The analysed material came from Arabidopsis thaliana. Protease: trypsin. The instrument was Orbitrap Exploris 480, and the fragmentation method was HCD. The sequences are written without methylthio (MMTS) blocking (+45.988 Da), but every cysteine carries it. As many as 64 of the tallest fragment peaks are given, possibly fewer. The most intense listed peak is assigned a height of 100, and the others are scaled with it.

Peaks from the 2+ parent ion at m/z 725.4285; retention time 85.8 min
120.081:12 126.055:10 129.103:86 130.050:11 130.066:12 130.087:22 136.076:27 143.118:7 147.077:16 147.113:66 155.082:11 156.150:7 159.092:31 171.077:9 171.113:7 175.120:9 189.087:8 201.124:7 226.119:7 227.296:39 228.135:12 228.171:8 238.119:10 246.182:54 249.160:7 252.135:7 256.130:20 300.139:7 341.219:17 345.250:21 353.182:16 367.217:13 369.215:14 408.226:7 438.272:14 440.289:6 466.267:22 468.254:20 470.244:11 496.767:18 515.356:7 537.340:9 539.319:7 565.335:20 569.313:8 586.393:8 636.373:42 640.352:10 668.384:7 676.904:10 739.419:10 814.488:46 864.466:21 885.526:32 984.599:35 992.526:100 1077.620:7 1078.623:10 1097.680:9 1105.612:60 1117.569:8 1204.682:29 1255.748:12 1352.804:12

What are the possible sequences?
PPGTIVAPMAGLVVK
Probability: 0.99

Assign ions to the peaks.
ion	m/z
b11	992.526
y1-H2O	129.103
y1	147.113
b12	1105.612
y2	246.182
y8	814.488
b7	636.373
y10	984.599
y9	885.526
b13	1204.682
y1-NH3	130.087
b5	466.267
y3	345.250
b9	864.466
b6	565.335
int PGT	256.130
int AGLV	341.219
b4	353.182
a5	438.272
int PGTI	369.215
y13	1255.748
y14	1352.804
int PG	155.082
int PMAGL	470.244
int PGT-H2O	238.119
y14^2+	676.904
y11	1097.680
a6	537.340
int PMAGLV	569.313
y6	586.393
y2-H2O	228.171
y14-NH3^2+	668.384
int VA-CO	143.118
int PGTIVA	539.319
int VA	171.113
y5	515.356
b3	252.135
int APM	300.139
a12	1077.620